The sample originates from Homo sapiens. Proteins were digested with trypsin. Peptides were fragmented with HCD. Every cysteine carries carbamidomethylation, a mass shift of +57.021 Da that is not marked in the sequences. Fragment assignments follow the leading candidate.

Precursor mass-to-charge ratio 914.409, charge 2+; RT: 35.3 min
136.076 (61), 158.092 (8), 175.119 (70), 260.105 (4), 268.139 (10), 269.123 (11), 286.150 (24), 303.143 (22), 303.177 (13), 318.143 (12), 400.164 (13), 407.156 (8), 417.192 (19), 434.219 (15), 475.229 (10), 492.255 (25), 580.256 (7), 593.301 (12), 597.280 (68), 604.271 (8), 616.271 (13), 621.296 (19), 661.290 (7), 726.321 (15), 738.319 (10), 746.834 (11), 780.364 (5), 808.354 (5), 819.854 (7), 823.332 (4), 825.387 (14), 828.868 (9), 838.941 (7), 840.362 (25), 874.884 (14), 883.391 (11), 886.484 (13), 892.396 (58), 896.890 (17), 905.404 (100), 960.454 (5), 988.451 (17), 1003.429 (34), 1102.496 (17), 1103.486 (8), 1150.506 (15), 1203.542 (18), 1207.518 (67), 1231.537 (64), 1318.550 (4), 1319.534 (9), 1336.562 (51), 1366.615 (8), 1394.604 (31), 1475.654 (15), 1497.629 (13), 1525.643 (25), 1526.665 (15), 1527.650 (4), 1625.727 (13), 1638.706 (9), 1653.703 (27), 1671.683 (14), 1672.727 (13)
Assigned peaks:
  136.08 imm Y
  158.09 y(1)-17
  175.12 y(1)
  260.11 internal-MQ
  286.15 y(2)-17
  303.18 y(2)
  318.14 b(3)-18
  407.16 internal-YNE
  417.19 y(3)-17
  434.22 y(3)
  475.23 b(4)-17
  492.26 b(4)
  580.26 y(4)-17
  593.30 a(5)
  597.28 y(4)
  616.27 b(10)(2+)
  621.30 b(5)
  661.29 b(6)-17
  726.32 y(5)
  738.32 y(11)-17(2+)
  746.83 y(11)(2+)
  808.35 b(7)-17
  819.85 y(12)-17(2+)
  823.33 y(6)-17
  825.39 b(7)
  840.36 y(6)
  905.40 prec-18(2+)
  960.45 a(8)
  988.45 b(8)
  1003.43 y(7)
  1102.50 b(9)
  1150.51 y(8)
  1203.54 a(10)
  1207.52 y(9)
  1231.54 b(10)
  1318.55 y(10)-18
  1319.53 y(10)-17
  1336.56 y(10)
  1394.60 b(11)
  1525.64 b(12)
  1638.71 y(12)-17
  1653.70 b(13)
Interpretation: ATYREGFYNEYMQR, very high
Modified residues: none | Theoretical neutral mass: 1826.8046 Da | Explained intensity: 76% | Backbone bonds with an ion: 11 of 13 | Protein: Phosphoethanolamine/phosphocholine phosphatase (PHOSPHO1, Q8TCT1) | Species: Homo sapiens | Observed mass: 1826.803 Da